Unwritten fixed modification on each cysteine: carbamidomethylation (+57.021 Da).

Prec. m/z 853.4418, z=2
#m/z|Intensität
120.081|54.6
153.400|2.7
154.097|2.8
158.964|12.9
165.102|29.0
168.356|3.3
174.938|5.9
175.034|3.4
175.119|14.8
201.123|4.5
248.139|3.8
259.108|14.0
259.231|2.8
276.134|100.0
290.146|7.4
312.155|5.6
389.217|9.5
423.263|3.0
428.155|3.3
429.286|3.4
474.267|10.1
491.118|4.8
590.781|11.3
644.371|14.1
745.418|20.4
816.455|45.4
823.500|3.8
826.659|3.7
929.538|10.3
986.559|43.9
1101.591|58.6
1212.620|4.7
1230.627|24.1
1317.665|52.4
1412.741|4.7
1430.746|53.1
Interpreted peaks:
276.134: b2
1101.591: y11
120.081: Imm-F
1430.746: y14
1317.665: y13
816.455: y8
986.559: y10
1230.627: y12
745.418: y7
175.119: y1
644.371: y6
259.108: b2-NH3
929.538: y9
474.267: y4
389.217: b3
290.146: y2
1412.741: y14-H2O
1212.620: y12-H2O
201.123: internal-LS
248.139: a2
Top hit: FQLSEN(deam)GIATGLAIDR
Estimated confidence: confident, 99%
Formula: C74H120N20O26; Monoisotopic mass: 1704.8683 Da; Matched intensity: 84%; Bonds covered: 12 of 15; Residues the ladder does not order: F1-Q2, G11-L12, A13-I14

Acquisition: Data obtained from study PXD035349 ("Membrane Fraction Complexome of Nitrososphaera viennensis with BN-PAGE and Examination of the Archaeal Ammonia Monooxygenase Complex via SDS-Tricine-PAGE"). The sample was sourced from Nitrososphaera viennensis EN76. The sample: strain: EN76; material: membrane fraction; medium: freshwater medium with ammonium chloride and pyruvate; setting: continuous bioreactor culture; extract: n-dodecyl-beta-D-maltoside solubilised membrane proteins, gel bands. For digestion, trypsin was used. Spectrometer: Q Exactive HF. These are deconvoluted peaks, so an ion of higher charge, the precursor included, can appear at its 1+ m/z.